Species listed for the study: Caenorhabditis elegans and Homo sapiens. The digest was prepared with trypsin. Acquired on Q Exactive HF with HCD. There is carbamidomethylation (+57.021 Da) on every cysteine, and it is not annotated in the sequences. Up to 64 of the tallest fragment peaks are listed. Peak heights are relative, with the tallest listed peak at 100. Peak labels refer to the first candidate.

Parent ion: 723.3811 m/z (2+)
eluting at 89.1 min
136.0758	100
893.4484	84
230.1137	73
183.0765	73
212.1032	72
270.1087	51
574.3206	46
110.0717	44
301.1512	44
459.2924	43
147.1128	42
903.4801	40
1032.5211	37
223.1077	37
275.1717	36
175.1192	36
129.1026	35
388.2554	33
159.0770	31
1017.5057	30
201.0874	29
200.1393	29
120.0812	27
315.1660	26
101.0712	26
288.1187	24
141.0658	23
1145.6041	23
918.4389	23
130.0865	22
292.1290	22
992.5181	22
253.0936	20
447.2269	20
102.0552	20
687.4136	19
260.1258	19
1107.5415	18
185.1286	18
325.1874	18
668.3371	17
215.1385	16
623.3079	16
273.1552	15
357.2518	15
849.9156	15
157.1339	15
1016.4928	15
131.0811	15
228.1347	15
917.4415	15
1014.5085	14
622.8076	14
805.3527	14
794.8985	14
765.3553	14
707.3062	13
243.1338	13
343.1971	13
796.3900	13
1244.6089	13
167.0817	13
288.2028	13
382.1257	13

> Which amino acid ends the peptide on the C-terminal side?
K, lysine.

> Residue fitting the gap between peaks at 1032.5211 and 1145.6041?
That is a gap of 113.0830, so it matches leucine or isoleucine (L/I) (residue mass 113.0841).

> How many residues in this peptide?
Residue count: 15.

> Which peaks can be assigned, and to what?
147.1128 [y1 +K]; 275.1717 [y3 +GA]; 388.2554 [y4 +I]; 459.2924 [y5 +A]; 574.3206 [y6 +N[+0.9840]]; 903.4801 [y9 +SEL]; 1032.5211 [y10 +E]; 1145.6041 [y11 +L]; 159.0770 [b2 +AS]; 230.1137 [b3 +A]; 301.1512 [b4 +A]; 129.1026 [y1-H2O]; 130.0865 [y1-NH3]; 200.1393 [y2-H2O]; 1014.5085 [y10-H2O]; 141.0658 [b2-H2O]; 212.1032 [b3-H2O]; 131.0811 [a2]; 273.1552 [a4]; 343.1971 [internal SAAL]; 102.0552 [immonium E]

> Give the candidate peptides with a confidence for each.
1. ASAALESELN[+0.9840]AIGAK - 99%

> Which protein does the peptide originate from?
Cytochrome b-c1 complex subunit 1, mitochondrial (ucr-1, P98080, Caenorhabditis elegans), residues 95 to 109.

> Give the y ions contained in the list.
y1, y3, y4, y5, y6, y9, y10 and y11.

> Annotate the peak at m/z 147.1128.
m/z: 147.1128 | Ion: y1 | Description: the last residue (K), charge 1+